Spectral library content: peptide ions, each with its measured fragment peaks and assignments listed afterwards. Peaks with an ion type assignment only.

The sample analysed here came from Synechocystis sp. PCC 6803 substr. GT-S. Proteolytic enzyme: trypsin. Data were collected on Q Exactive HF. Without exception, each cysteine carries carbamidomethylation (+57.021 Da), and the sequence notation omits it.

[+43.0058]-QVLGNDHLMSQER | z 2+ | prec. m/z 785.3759
'144.076' '139' <a1>
'157.107' '25' <y1-18>
'172.072' '981' <b1>
'175.119' '290' <y1>
'243.145' '27' <a2>
'254.112' '75' <b2-17>
'271.140' '999' <b2>
'304.160' '72' <y2>
'367.195' '32' <b3-17>
'384.224' '126' <b3>
'400.182' '62' <internal LGND>
'432.220' '68' <y3>
'441.243' '23' <b4>
'450.720' '72' <y7(2+)>
'508.229' '26' <y8(2+)>
'519.251' '315' <y4>
'565.255' '66' <y9(2+)>
'585.252' '26' <y10-17(2+)>
'593.768' '247' <y10(2+)>
'594.267' '251' <y10(2+)+i>
'641.798' '25' <y11-17(2+)>
'642.297' '30' <y11-17(2+)+i>
'650.300' '746' <y5>
'652.297' '56' <b6-18>
'691.329' '54' <y12-17(2+)>
'699.843' '355' <y12(2+)>
'746.342' '180' <y6-17>
'763.373' '282' <y6>
'776.359' '21' <prec-18(2+)>
'776.855' '820' <prec-17(2+)>
'777.356' '884' <prec-17(2+)+i>
'790.343' '27' <b7-17>
'807.369' '96' <b7>
'900.433' '332' <y7>
'903.433' '55' <b8-17>
'920.450' '79' <b8>
'1015.466' '180' <y8>
'1051.488' '26' <b9>
'1129.501' '131' <y9>
'1169.497' '80' <y10-17>
'1186.526' '813' <y10>
'1282.577' '25' <y11-17>
'1299.609' '402' <y11>
'1398.668' '84' <y12>
'1399.668' '87' <y12+i>
Match confidence: 0.85

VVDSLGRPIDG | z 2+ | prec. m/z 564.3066
'86.097' '290' <L/I immonium>
'171.112' '35' <internal LG>
'171.149' '999' <a2>
'173.056' '19' <y2-18>
'173.128' '30' <internal SL-28>
'183.113' '104' <internal SL-18>
'183.148' '31' <internal PI-28>
'191.066' '22' <y2>
'199.144' '376' <b2>
'201.123' '31' <internal SL>
'203.066' '19' <internal DS>
'211.143' '21' <internal PI>
'215.102' '32' <internal VD>
'314.170' '86' <b3>
'326.168' '20' <internal PID>
'355.197' '16' <b7-18(2+)>
'383.190' '37' <b4-18>
'401.204' '125' <b4>
'415.218' '36' <internal VDSL>
'539.291' '31' <y5-18>
'555.296' '19' <prec-18(2+)>
'614.323' '460' <y6>
'727.410' '187' <b7>
'814.439' '247' <y8>
'911.451' '36' <y9-18>
'929.469' '945' <y9>
'1028.524' '32' <y10>
Match confidence: 0.99

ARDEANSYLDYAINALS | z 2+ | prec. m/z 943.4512
'136.076' '361' <Y immonium>
'157.133' '79' <internal AI-28>
'158.092' '56' <internal AN-28>
'185.128' '108' <internal AI>
'186.087' '153' <internal AN>
'201.123' '21' <y2-18>
'219.134' '124' <y2>
'228.133' '124' <internal IN>
'235.106' '23' <internal YA>
'272.160' '31' <y3-18>
'279.096' '24' <internal DY>
'299.171' '550' <internal AIN>
'343.167' '23' <b3>
'350.135' '82' <internal DYA>
'370.209' '156' <internal AINA>
'386.201' '27' <y4-18>
'392.181' '62' <internal YLD>
'404.215' '67' <y4>
'462.236' '25' <internal YAIN>
'463.221' '64' <internal LDYA>
'517.294' '19' <y5>
'543.253' '58' <b5>
'559.744' '25' <b10-17(2+)>
'568.255' '134' <b10(2+)>
'640.778' '25' <b11-18(2+)>
'641.277' '81' <b11-17(2+)>
'649.785' '168' <b11(2+)>
'657.297' '84' <b6>
'676.300' '105' <b12-18(2+)>
'676.793' '130' <b12-17(2+)>
'685.303' '332' <b12(2+)>
'733.339' '60' <b13-17(2+)>
'741.846' '99' <b13(2+)>
'744.329' '117' <b7>
'790.354' '23' <b14-17(2+)>
'790.858' '31' <b14-17(2+)+i>
'798.865' '93' <b14(2+)>
'799.371' '105' <b14(2+)+i>
'825.379' '65' <b15-18(2+)>
'825.880' '92' <b15-17(2+)>
'834.385' '999' <b15(2+)>
'879.395' '28' <a8>
'889.381' '24' <b8-18>
'907.397' '128' <b8>
'1020.476' '270' <b9>
'1124.557' '25' <y10-18>
'1135.500' '522' <b10>
'1298.568' '277' <b11>
'1341.611' '25' <a12>
'1369.599' '567' <b12>
'1482.688' '378' <b13>
'1596.732' '81' <b14>
Match confidence: 0.99